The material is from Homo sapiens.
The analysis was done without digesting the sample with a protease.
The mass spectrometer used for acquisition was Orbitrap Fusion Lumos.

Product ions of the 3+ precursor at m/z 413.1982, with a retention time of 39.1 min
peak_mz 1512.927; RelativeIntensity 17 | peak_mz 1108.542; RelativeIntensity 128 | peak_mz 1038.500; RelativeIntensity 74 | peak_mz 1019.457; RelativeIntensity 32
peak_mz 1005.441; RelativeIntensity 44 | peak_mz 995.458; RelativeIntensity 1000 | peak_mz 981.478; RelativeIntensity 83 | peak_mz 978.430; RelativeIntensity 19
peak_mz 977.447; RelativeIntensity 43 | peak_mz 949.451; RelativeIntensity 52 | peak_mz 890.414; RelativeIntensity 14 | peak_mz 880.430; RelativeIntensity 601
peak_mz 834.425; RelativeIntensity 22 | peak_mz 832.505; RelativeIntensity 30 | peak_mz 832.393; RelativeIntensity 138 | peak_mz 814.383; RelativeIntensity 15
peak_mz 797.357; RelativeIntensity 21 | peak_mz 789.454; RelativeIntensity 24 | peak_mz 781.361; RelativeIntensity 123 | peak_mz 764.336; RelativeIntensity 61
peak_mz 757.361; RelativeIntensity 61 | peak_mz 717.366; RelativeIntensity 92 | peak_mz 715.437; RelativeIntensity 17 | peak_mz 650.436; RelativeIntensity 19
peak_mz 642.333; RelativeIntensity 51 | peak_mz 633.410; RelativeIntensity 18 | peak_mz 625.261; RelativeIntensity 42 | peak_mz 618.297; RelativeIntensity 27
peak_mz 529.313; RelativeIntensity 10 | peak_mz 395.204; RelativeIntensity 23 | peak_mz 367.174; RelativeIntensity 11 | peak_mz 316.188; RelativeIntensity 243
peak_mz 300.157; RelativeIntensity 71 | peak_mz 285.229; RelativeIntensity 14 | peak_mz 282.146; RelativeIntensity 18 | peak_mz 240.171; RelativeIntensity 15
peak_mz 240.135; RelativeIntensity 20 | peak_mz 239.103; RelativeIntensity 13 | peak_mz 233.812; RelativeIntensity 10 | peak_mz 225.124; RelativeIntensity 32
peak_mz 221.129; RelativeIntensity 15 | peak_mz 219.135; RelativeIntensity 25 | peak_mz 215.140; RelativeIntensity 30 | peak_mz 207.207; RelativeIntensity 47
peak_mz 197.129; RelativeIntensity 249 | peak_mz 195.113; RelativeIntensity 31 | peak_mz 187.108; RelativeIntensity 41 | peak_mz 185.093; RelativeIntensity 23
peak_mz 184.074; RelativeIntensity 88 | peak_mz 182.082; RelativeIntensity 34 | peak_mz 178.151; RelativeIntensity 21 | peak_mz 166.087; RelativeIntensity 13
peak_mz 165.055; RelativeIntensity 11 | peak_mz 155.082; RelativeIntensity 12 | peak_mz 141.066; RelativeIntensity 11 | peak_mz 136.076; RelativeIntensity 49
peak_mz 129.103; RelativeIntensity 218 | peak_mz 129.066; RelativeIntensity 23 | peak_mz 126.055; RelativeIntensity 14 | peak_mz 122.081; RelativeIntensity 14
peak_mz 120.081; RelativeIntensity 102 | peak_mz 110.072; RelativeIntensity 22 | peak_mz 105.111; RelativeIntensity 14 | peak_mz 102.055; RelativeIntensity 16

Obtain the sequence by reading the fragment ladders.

Precursor: m/z 413.1982; charge: 3+; neutral mass: 1236.573 Da.

y series, read from the C-terminus, beginning at water plus a proton (19.018):
y1 182.082: +163.064 = Y
y2 239.103: +57.021 = G
y? 625.261: +386.158 = an unread stretch
y? 781.361: +156.100 = R
y? 880.430: +99.069 = V
y? 995.458: +115.028 = D
y? 1108.542: +113.084 = L/I
Final y -> MH+: 129.04 = E

These steps get as far as ELDVR[gap 386.158]GY, leaving the gaps open. I and L are not distinguished.

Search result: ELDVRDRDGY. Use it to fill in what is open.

386.158 = DRD (calculated 386.155)
The peptide's calculated mass is 1236.573 Da.

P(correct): 99%
Fragment ions: y1 182.082, y2 239.103, y5 625.261, y6 781.361, y7 880.430, y8 995.458, y9 1108.542, y6-NH3 764.336, y8-H2O 977.447, y8-NH3 978.430, b2-H2O 225.124, b8-H2O 981.478, b9-H2O 1038.500, a1 102.055, a2 215.140, immonium Y 136.076